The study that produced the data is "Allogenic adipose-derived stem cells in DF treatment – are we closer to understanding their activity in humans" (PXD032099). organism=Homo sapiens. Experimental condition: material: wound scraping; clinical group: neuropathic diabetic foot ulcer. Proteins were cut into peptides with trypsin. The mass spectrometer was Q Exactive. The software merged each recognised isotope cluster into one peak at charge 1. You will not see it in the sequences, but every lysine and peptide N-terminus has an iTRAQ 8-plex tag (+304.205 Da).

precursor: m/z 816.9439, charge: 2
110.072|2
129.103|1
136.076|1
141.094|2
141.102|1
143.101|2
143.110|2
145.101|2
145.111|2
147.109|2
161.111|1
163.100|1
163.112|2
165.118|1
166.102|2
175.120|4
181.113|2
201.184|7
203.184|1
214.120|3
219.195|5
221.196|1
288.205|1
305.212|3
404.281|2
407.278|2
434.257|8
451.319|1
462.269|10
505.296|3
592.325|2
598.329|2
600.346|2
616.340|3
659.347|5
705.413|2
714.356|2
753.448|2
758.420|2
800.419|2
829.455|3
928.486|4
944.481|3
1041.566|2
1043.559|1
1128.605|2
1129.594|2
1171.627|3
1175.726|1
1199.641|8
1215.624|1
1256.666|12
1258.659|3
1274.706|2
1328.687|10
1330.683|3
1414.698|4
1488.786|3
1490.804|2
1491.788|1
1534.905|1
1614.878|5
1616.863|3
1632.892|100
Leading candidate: EASILTHDSSIR
Certainty: 99%
Not ruled out: none in contention
Elemental formula: C62[13C]7H117N20[15N]O24 | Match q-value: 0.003 | Protein's organism: Homo sapiens | Measured neutral mass: 1631.873 Da
What each peak is: {"110.072": "H immonium", "175.120": "y1", "288.205": "y2", "305.212": "whole tag", "434.257": "b1", "462.269": "y4", "505.296": "b2", "592.325": "b3", "705.413": "b4", "714.356": "y6", "928.486": "y8", "1041.566": "y9", "1128.605": "y10", "1171.627": "b8", "1199.641": "y11", "1258.659": "b9", "1632.892": "precursor"}